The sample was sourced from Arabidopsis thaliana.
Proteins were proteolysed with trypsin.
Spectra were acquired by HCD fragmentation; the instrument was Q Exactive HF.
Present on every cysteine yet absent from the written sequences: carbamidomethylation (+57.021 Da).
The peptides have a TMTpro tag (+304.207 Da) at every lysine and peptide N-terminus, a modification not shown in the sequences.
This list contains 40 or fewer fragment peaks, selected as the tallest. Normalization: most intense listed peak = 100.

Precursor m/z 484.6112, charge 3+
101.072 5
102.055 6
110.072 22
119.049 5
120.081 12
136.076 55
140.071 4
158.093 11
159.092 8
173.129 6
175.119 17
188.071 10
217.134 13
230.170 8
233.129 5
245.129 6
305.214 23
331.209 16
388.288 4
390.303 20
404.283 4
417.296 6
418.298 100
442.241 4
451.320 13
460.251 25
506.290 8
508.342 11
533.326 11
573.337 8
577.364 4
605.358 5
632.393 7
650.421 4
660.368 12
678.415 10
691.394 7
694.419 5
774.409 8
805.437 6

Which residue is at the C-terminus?
It is arginine (R).

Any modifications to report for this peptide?
No.

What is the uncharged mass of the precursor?
1450.812 Da, where the mass equals 3 times (m/z − 1.00728).

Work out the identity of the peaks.
175.119 is y1, 331.209 is y3, 460.251 is y4, 573.337 is y5, 660.368 is y6, 774.409 is y7, 418.298 is b1, 678.415 is b3, 158.093 is y1-NH3, 442.241 is y4-H2O, 390.303 is a1, 650.421 is a3, 102.055 is imm. E, 136.076 is imm. Y, 305.214 is intact tag

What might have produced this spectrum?
LPYNSIEGVR
Probability: 0.99
Also possible: none

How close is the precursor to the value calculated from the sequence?
Theoretical m/z 484.6108; mass error +0.9 ppm.

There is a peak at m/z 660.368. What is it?
The peak at m/z 660.368 comes from y6, that is, the last 6 residues (SIEGVR), charge 1+.